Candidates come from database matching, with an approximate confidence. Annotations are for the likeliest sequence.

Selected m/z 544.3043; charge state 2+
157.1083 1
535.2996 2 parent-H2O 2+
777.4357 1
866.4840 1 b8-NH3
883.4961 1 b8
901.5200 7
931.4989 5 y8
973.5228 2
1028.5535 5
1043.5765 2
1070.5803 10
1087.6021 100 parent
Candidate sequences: {"RPSIRTTAW": 0.90}
Error: +0.6 ppm; Cleavages seen: 2 of 8; From protein: MAD2L1-binding protein (MAD2L1BP, Q15013); Precursor neutral mass: 1086.594 Da; Residues whose order the peaks leave open: P2-A8

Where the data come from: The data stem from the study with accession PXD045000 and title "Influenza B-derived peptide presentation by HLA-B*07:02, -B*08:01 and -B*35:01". The analysed material came from Homo sapiens. Sample conditions: strain: C1R.B*07:02; material: B-lymphoblastoid cells; genotype: transfected with HLA-B*07:02; treatment: uninfected; extract: HLA class I peptides immunopurified with W6/32 antibody; fraction: pool 5. Digestion enzyme: none used. The spectra were recorded on Q Exactive.